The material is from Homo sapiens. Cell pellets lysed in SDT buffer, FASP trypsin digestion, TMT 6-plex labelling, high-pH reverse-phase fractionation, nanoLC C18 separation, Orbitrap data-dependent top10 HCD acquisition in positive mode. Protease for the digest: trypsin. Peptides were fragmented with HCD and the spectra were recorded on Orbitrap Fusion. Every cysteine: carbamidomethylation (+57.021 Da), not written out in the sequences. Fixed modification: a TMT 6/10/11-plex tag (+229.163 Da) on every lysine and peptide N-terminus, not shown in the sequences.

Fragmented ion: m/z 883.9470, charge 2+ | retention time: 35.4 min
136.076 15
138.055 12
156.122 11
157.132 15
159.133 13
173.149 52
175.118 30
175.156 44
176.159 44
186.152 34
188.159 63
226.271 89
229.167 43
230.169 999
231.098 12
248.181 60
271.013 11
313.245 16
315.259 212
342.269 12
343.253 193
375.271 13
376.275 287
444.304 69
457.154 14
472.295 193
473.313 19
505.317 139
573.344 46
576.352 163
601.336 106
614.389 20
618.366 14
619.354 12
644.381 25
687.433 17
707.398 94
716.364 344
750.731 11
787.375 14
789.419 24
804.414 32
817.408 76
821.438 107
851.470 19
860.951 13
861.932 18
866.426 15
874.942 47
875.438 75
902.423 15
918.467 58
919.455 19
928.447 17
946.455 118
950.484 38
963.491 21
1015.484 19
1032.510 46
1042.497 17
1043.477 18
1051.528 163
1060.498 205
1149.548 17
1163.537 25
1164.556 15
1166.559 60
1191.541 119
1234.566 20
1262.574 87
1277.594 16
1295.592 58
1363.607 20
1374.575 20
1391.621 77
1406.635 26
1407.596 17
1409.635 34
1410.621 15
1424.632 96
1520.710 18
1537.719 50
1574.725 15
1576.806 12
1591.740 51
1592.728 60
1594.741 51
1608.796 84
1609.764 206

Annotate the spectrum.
[(376.275, "y1 +K"), (505.317, "y2 +E"), (576.352, "y3 +A"), (707.398, "y4 +M"), (821.438, "y5 +N"), (950.484, "y6 +E"), (1051.528, "y7 +T"), (1166.559, "y8 +D"), (1295.592, "y9 +E"), (1424.632, "y10 +E"), (343.253, "b1 +I"), (472.295, "b2 +E"), (601.336, "b3 +E"), (716.364, "b4 +D"), (817.408, "b5 +T"), (946.455, "b6 +E"), (1060.498, "b7 +N"), (1191.541, "b8 +M"), (1262.574, "b9 +A"), (1391.621, "b10 +E"), (804.414, "y5-NH3"), (1277.594, "y9-H2O"), (1406.635, "y10-H2O"), (1407.596, "y10-NH3"), (928.447, "b6-H2O"), (1042.497, "b7-H2O"), (1043.477, "b7-NH3"), (1374.575, "b10-NH3"), (315.259, "a1"), (444.304, "a2"), (573.344, "a3"), (789.419, "a5"), (1163.537, "a8"), (874.942, "parent-H2O++"), (875.438, "parent-NH3++"), (231.098, "internal TE"), (230.169, "whole tag")]

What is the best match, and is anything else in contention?
1) IEEDTENMAEK - very high

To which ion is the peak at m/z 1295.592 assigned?
mz=1295.592; ion=y9; description=the last 9 residues (EDTENMAEK), charge 1+

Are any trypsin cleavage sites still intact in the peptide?
Zero missed sites.